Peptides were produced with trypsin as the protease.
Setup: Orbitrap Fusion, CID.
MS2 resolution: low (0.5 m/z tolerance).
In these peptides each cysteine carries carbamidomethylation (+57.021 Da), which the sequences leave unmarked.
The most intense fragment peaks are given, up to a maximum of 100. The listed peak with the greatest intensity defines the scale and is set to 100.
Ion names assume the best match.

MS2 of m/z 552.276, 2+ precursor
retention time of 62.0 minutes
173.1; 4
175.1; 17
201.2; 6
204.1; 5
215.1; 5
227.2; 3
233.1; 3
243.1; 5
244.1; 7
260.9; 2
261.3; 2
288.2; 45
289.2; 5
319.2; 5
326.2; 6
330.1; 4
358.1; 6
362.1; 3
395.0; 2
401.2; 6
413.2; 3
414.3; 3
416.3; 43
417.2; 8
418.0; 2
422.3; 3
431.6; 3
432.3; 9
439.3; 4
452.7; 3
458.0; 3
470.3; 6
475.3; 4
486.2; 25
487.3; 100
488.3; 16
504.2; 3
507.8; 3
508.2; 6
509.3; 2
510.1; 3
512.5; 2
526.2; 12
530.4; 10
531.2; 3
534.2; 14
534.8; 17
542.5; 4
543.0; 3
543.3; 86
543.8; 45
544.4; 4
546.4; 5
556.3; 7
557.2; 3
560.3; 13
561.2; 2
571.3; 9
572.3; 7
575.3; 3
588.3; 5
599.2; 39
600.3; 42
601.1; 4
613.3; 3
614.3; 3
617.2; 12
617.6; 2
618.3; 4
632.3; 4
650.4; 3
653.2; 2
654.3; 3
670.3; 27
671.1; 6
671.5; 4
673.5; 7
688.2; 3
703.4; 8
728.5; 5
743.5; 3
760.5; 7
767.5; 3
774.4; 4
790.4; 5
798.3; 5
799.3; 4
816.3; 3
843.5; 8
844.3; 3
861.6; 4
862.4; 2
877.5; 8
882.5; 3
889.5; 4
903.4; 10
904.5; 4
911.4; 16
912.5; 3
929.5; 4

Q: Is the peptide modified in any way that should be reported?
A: Negative.

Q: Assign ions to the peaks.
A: 175.1 y1 | 288.2 y2 | 416.3 y3 | 487.3 y4 | 600.3 y5 | 728.5 y6 | 843.5 y7 | 504.2 b4 | 617.2 b5 | 688.2 b6 | 816.3 b7 | 243.1 b2-H2O | 358.1 b3-H2O | 486.2 b4-H2O | 599.2 b5-H2O | 670.3 b6-H2O | 798.3 b7-H2O | 911.4 b8-H2O | 233.1 a2 | 543.3 parent-H2O^2+ | 417.2 y3 iso1 | 488.3 y4 iso1 | 671.1 b6-H2O iso1 | 844.3 y7 iso1 | 912.5 b8-H2O iso1

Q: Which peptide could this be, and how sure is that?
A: EMDQIAQLR
Probability: 0.99
Runners-up: n/a

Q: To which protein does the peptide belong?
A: Enoyl-CoA hydratase (AB1Y20_017846, A0AB34JN84), residues 105 to 113.

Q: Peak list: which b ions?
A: b4, b5, b6 and b7.

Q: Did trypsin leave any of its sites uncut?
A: None.

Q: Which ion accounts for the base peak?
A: The m/z 487.3 peak is y4, meaning the last 4 residues (AQLR), charge 1+.